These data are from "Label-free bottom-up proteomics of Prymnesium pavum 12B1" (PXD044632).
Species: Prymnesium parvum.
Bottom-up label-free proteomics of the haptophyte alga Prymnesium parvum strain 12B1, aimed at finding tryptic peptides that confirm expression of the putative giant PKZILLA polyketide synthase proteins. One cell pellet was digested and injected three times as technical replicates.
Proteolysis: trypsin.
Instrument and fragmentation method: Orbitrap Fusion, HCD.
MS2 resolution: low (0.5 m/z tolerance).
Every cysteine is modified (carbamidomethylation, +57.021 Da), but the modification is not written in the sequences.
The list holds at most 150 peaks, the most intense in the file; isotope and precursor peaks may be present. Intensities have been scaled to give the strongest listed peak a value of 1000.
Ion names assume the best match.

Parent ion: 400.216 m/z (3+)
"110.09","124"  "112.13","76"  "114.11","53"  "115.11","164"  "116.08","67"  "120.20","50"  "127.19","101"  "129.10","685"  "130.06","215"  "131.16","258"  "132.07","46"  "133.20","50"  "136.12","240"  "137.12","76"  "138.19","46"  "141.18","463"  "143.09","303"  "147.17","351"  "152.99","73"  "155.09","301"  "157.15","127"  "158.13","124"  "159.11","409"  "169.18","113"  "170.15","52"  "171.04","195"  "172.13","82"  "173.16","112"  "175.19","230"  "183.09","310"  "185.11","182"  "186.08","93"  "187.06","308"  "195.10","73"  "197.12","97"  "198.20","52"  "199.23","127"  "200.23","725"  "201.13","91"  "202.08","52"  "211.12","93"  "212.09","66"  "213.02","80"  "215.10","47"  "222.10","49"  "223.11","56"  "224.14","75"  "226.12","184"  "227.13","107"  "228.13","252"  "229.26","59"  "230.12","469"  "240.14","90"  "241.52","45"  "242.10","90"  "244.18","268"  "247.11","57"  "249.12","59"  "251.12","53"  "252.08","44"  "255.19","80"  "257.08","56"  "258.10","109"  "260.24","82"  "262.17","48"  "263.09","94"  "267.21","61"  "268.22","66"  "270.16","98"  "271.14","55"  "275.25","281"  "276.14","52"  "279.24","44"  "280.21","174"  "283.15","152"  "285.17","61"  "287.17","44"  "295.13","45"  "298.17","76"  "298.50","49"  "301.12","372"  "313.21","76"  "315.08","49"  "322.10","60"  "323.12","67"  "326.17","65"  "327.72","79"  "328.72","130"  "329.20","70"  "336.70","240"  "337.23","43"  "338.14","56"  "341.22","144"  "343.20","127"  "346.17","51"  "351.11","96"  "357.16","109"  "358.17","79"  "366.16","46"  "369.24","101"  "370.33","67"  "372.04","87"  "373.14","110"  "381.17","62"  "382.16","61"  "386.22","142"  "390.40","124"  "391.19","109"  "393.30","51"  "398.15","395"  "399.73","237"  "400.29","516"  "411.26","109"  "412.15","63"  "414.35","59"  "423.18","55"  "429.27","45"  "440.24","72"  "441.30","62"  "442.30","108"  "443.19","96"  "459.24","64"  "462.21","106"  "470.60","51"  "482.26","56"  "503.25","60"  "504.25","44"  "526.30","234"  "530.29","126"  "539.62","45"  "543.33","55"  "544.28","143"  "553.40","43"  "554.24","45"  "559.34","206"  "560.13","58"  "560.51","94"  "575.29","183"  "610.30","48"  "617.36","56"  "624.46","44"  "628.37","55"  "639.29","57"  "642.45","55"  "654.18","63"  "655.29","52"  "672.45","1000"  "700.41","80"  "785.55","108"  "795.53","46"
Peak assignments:
  147.17 y1
  275.25 y2
  390.40 y3
  575.29 y5
  672.45 y6
  336.70 y6^2
  785.55 y7
  187.06 b2
  301.12 b3
  624.46 b6
  341.22 b7^2
  129.10 y1-H2O
  283.15 b3-H2O
  159.11 a2
  386.22 a4
First choice: ADNIIPGQDKK, 99%
Mods: none; Elemental formula: C51H87N15O18; Matched intensity: 24%; Bonds covered: 9 of 10; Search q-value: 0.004; Precursor neutral mass: 1197.626 Da; Order taken from the database: A1-D2